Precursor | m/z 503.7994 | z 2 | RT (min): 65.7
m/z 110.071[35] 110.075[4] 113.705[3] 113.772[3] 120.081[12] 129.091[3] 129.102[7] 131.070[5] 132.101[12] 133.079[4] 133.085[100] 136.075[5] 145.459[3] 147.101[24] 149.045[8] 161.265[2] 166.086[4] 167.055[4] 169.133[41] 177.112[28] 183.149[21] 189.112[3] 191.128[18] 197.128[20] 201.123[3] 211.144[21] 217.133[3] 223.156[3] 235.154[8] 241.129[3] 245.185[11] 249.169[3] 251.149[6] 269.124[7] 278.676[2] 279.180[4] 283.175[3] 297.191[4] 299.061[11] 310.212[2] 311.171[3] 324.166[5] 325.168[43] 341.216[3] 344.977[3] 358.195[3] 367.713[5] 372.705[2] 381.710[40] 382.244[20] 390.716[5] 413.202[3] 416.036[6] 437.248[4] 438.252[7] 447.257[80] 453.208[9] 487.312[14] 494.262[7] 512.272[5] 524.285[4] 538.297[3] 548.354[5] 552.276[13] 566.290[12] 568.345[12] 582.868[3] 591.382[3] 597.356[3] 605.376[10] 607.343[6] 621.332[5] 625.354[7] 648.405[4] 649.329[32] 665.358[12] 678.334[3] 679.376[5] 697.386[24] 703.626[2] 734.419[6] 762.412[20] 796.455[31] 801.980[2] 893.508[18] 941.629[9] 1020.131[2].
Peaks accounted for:
| m/z | ion |
|---|---|
| 447.26 | y8++ |
| 381.71 | b7++ |
| 110.07 | imm(H) |
| 649.33 | PVESVH internal |
| 796.46 | y7 |
| 697.39 | y6 |
| 183.15 | a2 |
| 211.14 | b2 |
| 382.24 | y3 |
| 762.41 | b7 |
| 893.51 | y8 |
| 132.10 | y1 |
| 568.35 | y5 |
| 245.19 | y2 |
| 453.21 | ESVH internal |
| 438.25 | b8++ |
| 625.35 | b6 |
| 607.34 | b6-H2O |
| 734.42 | a7 |
| 324.17 | SVH internal |
| 512.27 | PVESV internal |
| 679.38 | y6-H2O |
| 437.25 | SVHI internal |
| 413.20 | PVES internal |
| 597.36 | a6 |
| 372.71 | b7-H2O++ |
| 310.21 | b3 |
Proposed sequence: LPVESVHIL (99%)
Modified residues: none; Molecular formula: C47H79N11O13; Precursor error: -1.6 ppm; Share of listed intensity explained: 45%; Bond coverage: 7 of 8; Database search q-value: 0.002; Species: Homo sapiens; Neutral mass: 1005.584 Da

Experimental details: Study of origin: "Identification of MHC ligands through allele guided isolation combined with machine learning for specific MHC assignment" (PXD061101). The sample was sourced from Homo sapiens. Sample details: strain: LP-1; material: cell line MHC class I immunopeptides; extract: 50% acetonitrile C18 elution. The peptides went into the measurement without being digested by a protease. Setup: Q Exactive, HCD.